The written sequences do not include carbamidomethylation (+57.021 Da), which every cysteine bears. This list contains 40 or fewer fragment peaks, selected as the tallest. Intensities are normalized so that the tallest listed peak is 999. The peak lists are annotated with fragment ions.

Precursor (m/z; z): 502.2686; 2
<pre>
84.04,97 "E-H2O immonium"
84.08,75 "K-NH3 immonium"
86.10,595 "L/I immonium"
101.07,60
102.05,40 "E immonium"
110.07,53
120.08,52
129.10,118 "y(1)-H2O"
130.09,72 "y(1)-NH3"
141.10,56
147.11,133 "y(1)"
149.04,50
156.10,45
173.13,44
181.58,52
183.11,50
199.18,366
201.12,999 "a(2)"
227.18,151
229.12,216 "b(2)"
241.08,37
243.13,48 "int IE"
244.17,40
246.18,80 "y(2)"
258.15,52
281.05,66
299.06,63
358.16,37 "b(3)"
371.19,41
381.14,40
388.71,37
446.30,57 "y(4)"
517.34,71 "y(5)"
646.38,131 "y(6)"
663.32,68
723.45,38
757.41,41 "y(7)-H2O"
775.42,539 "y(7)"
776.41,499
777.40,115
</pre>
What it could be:
1. DIEEASLVK 99%
Modified residues: none | Share of listed intensity explained: 62% | Cleavages seen: 6 of 8 | Precursor neutral mass: 1002.523 Da | Residues whose order the peaks leave open: D1-I2, S6-L7

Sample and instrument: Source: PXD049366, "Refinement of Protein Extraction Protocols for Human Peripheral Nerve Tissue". The sample originates from Homo sapiens. Sample conditions: material: sural nerve tissue, fresh frozen; extract: RIPA buffer then 8 M urea, Bullet Blender; dose: 4700 µg tissue. The proteins had been digested by trypsin. The instrument was Orbitrap Eclipse, and the fragmentation method was HCD.